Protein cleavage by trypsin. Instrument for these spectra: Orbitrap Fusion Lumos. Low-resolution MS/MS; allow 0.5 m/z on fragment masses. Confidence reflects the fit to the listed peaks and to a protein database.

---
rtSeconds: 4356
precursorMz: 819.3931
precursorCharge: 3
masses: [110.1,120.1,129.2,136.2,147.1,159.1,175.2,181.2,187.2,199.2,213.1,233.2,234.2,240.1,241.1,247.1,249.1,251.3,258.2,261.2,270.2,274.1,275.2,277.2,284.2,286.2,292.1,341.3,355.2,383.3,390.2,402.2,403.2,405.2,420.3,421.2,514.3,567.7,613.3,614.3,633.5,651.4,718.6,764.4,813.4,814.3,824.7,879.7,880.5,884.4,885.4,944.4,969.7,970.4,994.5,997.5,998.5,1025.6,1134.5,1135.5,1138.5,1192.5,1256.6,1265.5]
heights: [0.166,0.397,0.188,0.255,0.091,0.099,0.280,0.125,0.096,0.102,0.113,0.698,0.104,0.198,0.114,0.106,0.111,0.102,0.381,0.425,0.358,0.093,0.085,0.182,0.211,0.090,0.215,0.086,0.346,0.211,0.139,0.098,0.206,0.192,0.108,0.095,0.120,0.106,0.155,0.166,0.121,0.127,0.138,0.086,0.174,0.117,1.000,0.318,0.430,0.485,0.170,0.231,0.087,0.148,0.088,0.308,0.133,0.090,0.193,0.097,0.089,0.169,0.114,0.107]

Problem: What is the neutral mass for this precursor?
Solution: 2455.157 Da, where the mass equals 3 times (m/z − 1.00728).

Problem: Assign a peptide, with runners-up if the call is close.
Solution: {"IFEQYQPDAVMHLAAESHVDR": "99%"}

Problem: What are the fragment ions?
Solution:
y15++	824.7
a2	233.2
y8	884.4
b2	261.2
imm F	120.1
y9	997.5
y1	175.2
imm Y	136.2
y10	1134.5
y8 iso1	885.4
imm H	110.1
y5	613.3
y17++	970.4
b3	390.2
y13++	718.6
y9 iso1	998.5
y11++	633.5
y11	1265.5
y10++	567.7
y10 iso1	1135.5

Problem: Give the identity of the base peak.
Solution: The ion at m/z 824.7 is y15++, corresponding to the last 15 residues (PDAVMHLAAESHVDR), charge 2+.